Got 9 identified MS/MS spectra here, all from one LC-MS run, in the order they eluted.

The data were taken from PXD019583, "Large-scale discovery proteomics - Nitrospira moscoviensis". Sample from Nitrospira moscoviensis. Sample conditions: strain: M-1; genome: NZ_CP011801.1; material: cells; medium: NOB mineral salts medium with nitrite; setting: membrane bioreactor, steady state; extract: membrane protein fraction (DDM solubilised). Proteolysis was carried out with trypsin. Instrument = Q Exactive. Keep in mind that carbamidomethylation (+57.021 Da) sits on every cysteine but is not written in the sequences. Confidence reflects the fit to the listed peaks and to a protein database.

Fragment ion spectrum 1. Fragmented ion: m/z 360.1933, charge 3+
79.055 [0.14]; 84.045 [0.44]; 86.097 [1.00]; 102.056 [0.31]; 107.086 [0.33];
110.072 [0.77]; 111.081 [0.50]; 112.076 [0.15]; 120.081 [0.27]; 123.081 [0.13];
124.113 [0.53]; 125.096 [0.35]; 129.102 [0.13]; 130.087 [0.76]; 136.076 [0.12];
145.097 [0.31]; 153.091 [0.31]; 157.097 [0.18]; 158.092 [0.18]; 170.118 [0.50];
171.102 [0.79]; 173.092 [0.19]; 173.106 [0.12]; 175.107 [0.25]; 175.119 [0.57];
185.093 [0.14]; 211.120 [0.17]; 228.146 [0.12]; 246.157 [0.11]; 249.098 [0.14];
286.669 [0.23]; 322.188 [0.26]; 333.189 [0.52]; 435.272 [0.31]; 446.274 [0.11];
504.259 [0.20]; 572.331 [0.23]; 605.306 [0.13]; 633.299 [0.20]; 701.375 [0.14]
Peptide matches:
1. ARFEELSAR 99%
Labelled peaks: 175.119 y1, 246.157 y2, 333.189 y3, 446.274 y4, 228.146 b2, 504.259 b4, 633.299 b5, 158.092 y1-NH3, 211.120 b2-NH3, 605.306 a5, 84.045 immonium E-H2O, 86.097 immonium L/I, 102.056 immonium E, 120.081 immonium F

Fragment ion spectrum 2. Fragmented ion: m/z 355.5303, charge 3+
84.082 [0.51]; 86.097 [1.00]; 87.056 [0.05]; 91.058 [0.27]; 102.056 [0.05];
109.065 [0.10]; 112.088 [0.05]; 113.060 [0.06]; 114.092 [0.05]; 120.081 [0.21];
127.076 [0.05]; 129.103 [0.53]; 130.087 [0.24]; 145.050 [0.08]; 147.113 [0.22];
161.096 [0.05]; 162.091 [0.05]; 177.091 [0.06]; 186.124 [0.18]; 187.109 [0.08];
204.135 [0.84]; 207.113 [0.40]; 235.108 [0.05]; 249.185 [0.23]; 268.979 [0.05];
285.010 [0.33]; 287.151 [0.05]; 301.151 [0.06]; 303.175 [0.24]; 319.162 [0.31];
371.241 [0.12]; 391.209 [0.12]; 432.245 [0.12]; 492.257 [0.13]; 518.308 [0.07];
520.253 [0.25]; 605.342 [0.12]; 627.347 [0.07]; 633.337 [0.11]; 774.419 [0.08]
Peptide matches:
1. SFREILDGK 99%
Labelled peaks: 147.113 y1, 204.135 y2, 319.162 y3, 432.245 y4, 235.108 b2, 391.209 b3, 520.253 b4, 633.337 b5, 129.103 y1-H2O, 130.087 y1-NH3, 186.124 y2-H2O, 187.109 y2-NH3, 301.151 y3-H2O, 207.113 a2, 492.257 a4, 605.342 a5, 84.082 immonium K-NH3, 86.097 immonium L/I, 102.056 immonium E, 112.088 immonium R-NH3, 120.081 immonium F

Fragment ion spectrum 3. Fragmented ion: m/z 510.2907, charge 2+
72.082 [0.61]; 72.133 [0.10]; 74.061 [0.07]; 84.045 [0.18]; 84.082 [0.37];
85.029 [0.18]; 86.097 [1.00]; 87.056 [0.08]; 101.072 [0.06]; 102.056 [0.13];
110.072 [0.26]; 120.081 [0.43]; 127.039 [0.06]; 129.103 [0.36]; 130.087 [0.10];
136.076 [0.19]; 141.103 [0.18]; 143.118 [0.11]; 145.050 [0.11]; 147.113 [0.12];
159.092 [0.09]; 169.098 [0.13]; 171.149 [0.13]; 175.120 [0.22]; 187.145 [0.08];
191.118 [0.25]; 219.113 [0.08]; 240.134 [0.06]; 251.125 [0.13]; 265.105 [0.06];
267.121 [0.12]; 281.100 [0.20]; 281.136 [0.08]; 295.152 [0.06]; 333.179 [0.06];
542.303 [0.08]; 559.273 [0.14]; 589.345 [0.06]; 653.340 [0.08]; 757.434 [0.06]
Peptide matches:
1. VVPAAFIM[Oxidation]R 90%
Labelled peaks: 175.120 y1, 653.340 y5, 589.345 y5-CH4SO, 757.434 y7-CH4SO, 171.149 a2, 240.134 internal PAA, 72.082 immonium V, 86.097 immonium L/I, 120.081 immonium F

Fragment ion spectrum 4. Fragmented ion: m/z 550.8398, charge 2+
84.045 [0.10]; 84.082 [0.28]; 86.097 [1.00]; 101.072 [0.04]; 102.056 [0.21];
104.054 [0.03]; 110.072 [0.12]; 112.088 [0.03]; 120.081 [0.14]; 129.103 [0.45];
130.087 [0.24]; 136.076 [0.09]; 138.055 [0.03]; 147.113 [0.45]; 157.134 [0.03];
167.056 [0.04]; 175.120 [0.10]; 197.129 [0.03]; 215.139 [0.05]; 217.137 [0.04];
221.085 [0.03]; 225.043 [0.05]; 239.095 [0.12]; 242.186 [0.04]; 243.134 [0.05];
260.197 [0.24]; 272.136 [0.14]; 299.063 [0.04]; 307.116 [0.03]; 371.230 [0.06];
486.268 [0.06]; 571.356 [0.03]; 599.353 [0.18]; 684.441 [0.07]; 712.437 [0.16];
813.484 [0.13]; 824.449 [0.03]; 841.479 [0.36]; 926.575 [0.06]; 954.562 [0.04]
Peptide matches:
1. KKQVEVEIK 90%
Labelled peaks: 147.113 y1, 260.197 y2, 712.437 b6, 841.479 b7, 954.562 b8, 129.103 y1-H2O, 130.087 y1-NH3, 242.186 y2-H2O, 371.230 y3-H2O, 824.449 b7-NH3, 684.441 a6, 813.484 a7, 215.139 internal EI-CO, 243.134 internal EI, 84.045 immonium E-H2O, 84.082 immonium K-NH3, 86.097 immonium L/I, 101.072 immonium Q, 102.056 immonium E

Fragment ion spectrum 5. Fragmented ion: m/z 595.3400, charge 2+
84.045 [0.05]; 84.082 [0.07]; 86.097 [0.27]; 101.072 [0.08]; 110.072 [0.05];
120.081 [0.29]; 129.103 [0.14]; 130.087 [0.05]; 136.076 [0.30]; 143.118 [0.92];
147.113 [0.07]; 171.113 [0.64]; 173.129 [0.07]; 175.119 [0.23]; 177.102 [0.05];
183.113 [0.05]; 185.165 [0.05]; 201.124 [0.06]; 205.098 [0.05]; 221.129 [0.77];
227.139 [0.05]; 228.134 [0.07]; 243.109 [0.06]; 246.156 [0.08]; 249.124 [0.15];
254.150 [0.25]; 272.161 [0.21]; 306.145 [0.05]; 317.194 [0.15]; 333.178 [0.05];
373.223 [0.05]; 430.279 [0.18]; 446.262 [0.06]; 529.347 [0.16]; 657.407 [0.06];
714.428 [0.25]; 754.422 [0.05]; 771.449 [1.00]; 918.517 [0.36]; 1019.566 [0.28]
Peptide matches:
1. AVTFGGQVLAAR 99%
Labelled peaks: 175.119 y1, 246.156 y2, 317.194 y3, 430.279 y4, 529.347 y5, 657.407 y6, 714.428 y7, 771.449 y8, 918.517 y9, 1019.566 y10, 171.113 b2, 272.161 b3, 754.422 y8-NH3, 254.150 b3-H2O, 143.118 a2, 173.129 internal VT-CO, 177.102 internal FG-CO, 183.113 internal VT-H2O, 201.124 internal VT, 205.098 internal FG, 221.129 internal TF-CO, 228.134 internal QV, 243.109 internal GGQ, 249.124 internal TF, 306.145 internal TFG, 84.045 immonium Q-NH3, 86.097 immonium L/I, 101.072 immonium Q, 120.081 immonium F

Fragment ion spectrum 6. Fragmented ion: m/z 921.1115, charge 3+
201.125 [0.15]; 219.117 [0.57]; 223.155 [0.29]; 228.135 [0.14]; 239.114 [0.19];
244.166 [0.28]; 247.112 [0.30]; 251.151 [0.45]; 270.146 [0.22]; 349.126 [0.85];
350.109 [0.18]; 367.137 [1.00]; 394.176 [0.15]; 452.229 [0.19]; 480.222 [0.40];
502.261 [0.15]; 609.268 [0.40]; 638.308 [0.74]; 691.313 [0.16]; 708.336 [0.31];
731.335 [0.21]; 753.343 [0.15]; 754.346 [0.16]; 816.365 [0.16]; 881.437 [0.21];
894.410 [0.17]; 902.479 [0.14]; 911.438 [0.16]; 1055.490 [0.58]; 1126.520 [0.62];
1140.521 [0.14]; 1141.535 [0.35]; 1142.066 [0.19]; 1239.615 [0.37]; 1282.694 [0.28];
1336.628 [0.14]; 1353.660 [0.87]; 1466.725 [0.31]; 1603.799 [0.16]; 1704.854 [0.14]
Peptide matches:
1. NDHIEVWYTHLNLASSKDNWYR 99%
Labelled peaks: 638.308 y4, 753.343 y5, 881.437 y6, 1055.490 y8, 1126.520 y9, 1239.615 y10, 1353.660 y11, 1466.725 y12, 1603.799 y13, 1704.854 y14, 1141.535 y18(2+), 367.137 b3, 480.222 b4, 609.268 b5, 708.336 b6, 894.410 b7, 1336.628 y11-NH3, 349.126 b3-H2O, 350.109 b3-NH3, 691.313 b6-NH3, 1140.521 b9-H2O, 452.229 a4, 223.155 internal HI-CO, 228.135 internal LN, 239.114 internal TH, 251.151 internal HI

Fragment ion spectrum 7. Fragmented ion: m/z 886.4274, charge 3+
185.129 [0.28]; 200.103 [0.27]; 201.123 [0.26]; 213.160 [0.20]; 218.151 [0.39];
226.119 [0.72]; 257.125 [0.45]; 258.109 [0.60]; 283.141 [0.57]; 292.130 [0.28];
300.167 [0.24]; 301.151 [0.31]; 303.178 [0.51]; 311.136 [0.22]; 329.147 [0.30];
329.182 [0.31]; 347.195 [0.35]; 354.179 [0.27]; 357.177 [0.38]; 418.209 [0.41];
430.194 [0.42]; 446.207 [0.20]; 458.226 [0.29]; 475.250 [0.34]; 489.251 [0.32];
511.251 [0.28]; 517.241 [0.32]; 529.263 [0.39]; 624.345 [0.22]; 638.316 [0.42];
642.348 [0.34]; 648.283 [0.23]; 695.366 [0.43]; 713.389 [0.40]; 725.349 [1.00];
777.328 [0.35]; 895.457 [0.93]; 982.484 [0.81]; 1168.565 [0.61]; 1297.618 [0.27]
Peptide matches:
1. TAQEVLAPQGYAMEWSGISYQEAK 99%
Labelled peaks: 218.151 y2, 347.195 y3, 475.250 y4, 638.316 y5, 725.349 y6, 895.457 y8, 982.484 y9, 1168.565 y10, 1297.618 y11, 301.151 b3, 430.194 b4, 529.263 b5, 642.348 b6, 713.389 b7, 201.123 y2-NH3, 329.182 y3-H2O, 458.226 y4-NH3, 283.141 b3-H2O, 511.251 b5-H2O, 185.129 internal LA, 200.103 internal AQ, 213.160 internal VL, 226.119 internal PQ, 258.109 internal QE, 292.130 internal YQ, 311.136 internal AQE-H2O, 329.147 internal AQE, 354.179 internal APQG, 357.177 internal QEV, 446.207 internal PQGY, 517.241 internal PQGYA, 648.283 internal PQGYAM

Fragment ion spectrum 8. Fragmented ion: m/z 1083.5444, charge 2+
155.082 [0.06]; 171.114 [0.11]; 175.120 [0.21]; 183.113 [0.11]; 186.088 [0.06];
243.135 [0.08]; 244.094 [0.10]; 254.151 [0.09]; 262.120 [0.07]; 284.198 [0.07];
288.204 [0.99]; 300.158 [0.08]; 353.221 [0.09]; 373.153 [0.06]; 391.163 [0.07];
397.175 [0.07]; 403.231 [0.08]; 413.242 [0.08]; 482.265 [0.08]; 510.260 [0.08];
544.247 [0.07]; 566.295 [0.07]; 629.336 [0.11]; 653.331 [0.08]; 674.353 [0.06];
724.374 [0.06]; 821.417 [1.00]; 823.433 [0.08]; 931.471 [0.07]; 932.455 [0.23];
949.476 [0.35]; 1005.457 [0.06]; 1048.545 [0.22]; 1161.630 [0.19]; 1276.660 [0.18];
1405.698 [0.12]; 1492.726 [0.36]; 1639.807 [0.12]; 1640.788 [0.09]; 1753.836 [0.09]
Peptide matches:
1. LGIENFSEDLVQPASYDLR 99%
Labelled peaks: 175.120 y1, 288.204 y2, 403.231 y3, 566.295 y4, 653.331 y5, 821.417 y7, 949.476 y8, 1048.545 y9, 1161.630 y10, 1276.660 y11, 1405.698 y12, 1492.726 y13, 1639.807 y14, 1753.836 y15, 171.114 b2, 284.198 b3, 413.242 b4, 674.353 b6, 1005.457 b9, 931.471 y8-H2O, 932.455 y8-NH3, 510.260 b5-NH3, 243.135 internal IE, 244.094 internal EN, 262.120 internal NF, 300.158 internal GIE, 373.153 internal ENF-H2O, 391.163 internal ENF

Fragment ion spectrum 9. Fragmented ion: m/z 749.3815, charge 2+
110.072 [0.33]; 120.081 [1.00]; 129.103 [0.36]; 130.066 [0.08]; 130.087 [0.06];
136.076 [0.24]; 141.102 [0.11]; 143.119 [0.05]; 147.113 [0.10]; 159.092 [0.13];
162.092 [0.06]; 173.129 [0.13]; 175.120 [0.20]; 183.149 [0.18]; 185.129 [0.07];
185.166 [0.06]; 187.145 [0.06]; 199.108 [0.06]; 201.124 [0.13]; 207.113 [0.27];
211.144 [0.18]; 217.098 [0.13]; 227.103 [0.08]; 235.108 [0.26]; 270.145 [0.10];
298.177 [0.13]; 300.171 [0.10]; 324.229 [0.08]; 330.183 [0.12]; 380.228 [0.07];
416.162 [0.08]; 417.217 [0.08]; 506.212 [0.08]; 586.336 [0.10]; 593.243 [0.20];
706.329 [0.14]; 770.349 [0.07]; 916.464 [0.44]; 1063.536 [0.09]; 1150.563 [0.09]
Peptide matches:
1. FSLSFPLLSDEDK 99%
Labelled peaks: 147.113 y1, 506.212 y4, 593.243 y5, 706.329 y6, 916.464 y8, 1063.536 y9, 1150.563 y10, 235.108 b2, 129.103 y1-H2O, 130.087 y1-NH3, 217.098 b2-H2O, 330.183 b3-H2O, 417.217 b4-H2O, 207.113 a2, 173.129 internal SL-CO, 183.149 internal PL-CO, 201.124 internal SL, 211.144 internal PL, 324.229 internal PLL, 120.081 immonium F